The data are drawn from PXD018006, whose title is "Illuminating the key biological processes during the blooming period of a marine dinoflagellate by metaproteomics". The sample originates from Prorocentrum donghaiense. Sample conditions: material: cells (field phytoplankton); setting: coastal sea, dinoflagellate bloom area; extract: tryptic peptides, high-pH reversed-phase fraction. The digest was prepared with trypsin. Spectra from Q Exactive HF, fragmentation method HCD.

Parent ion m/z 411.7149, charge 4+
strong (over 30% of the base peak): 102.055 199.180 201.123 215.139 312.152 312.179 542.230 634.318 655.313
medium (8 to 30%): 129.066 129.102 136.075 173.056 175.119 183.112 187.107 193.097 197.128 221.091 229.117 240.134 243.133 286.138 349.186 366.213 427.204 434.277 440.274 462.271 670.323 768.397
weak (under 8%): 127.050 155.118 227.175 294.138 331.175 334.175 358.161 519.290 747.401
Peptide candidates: {"KGYIGDLEIIDDHR": "confident, 99%"}
Mods: none
Cleavages seen: 11 of 13
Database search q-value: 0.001
Order taken from the database: K1-Y3
Annotated peaks: [(175.119, "y(1)+"), (312.179, "y(2)+"), (427.204, "y(3)+"), (542.230, "y(4)+"), (655.313, "y(5)+"), (768.397, "y(6)+"), (349.186, "b(3)+"), (462.271, "b(4)+"), (519.290, "b(5)+"), (634.318, "b(6)+"), (747.401, "b(7)+"), (331.175, "b(3)-H2O+"), (434.277, "a(4)+"), (286.138, "internal-IGD"), (334.175, "internal-GYI"), (358.161, "internal-DLE"), (102.055, "imm E"), (136.075, "imm Y")]